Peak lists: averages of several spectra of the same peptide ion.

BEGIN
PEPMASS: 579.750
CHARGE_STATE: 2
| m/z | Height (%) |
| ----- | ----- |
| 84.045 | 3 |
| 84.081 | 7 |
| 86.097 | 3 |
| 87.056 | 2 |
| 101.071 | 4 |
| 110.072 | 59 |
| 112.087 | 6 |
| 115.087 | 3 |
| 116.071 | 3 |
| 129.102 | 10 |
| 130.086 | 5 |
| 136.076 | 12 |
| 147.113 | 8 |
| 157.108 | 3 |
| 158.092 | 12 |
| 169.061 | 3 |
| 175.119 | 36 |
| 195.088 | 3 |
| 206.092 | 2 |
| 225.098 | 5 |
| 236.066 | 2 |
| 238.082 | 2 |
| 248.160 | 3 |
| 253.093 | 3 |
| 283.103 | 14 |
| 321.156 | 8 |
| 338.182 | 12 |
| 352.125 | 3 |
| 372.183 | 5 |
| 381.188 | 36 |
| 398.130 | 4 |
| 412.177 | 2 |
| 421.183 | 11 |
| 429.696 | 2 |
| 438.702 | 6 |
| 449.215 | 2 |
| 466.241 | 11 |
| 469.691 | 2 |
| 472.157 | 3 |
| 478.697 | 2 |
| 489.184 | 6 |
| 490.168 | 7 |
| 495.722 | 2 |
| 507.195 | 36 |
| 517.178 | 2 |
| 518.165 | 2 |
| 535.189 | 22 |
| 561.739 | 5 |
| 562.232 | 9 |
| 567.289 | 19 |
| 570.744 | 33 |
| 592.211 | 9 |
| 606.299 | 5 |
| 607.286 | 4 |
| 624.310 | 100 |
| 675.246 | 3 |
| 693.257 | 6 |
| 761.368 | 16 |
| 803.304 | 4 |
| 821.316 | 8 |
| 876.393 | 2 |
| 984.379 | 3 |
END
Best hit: Q[-17.0265]GNDHGTQYR
Match confidence: high, 99%
Monoisotopic mass: 1157.4850 Da | Matched intensity: 84% | Backbone bonds with an ion: 8 of 9 | Order not fixed by the main ion series: Q1-G2
Ion assignments: 84.05 a1, 87.06 immonium N, 101.07 immonium Q, 110.07 immonium H, 112.09 immonium R-NH3, 136.08 immonium Y, 157.11 y1-H2O, 158.09 y1-NH3, 169.06 b2, 175.12 y1, 195.09 int(HG), 225.10 int(DH-CO), 253.09 int(DH), 283.10 b3, 321.16 y2-NH3, 338.18 y2, 372.18 y6-H2O^2, 381.19 y6^2, 398.13 b4, 429.70 y7-H2O^2, 438.70 y7^2, 449.22 y3-NH3, 466.24 y3, 495.72 y8^2, 507.20 a5, 517.18 b5-H2O, 518.17 b5-NH3, 535.19 b5, 567.29 y4, 570.74 precursor-H2O^2, 592.21 b6, 606.30 y5-H2O, 607.29 y5-NH3, 624.31 y5, 675.25 b7-H2O, 693.26 b7, 761.37 y6, 803.30 b8-H2O, 821.32 b8, 876.39 y7, 984.38 b9

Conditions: The sample derives from Escherichia coli. Spectra were acquired by HCD fragmentation.